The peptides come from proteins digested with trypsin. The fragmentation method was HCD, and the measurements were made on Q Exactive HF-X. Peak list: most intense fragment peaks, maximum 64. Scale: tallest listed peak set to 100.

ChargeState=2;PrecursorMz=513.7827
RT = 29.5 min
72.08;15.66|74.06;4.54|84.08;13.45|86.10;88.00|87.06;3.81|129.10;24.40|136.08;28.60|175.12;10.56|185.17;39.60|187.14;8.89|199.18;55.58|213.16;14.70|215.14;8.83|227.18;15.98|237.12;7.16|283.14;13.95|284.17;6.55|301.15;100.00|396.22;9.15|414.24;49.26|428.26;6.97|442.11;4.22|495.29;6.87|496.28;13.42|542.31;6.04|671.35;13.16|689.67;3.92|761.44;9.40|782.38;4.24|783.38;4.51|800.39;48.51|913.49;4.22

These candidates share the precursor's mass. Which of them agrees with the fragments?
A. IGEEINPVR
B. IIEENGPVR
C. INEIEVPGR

Option B. Compare the matched b and y ions: 2 for A, 6 for B and 3 for C.

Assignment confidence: 0.99
Explained peaks:
72.08  imm. V
86.10  imm. L/I
87.06  imm. N
175.12  y1
199.18  a2
227.18  b2
428.26  y4
542.31  y5
671.35  y6
782.38  y7-18
800.39  y7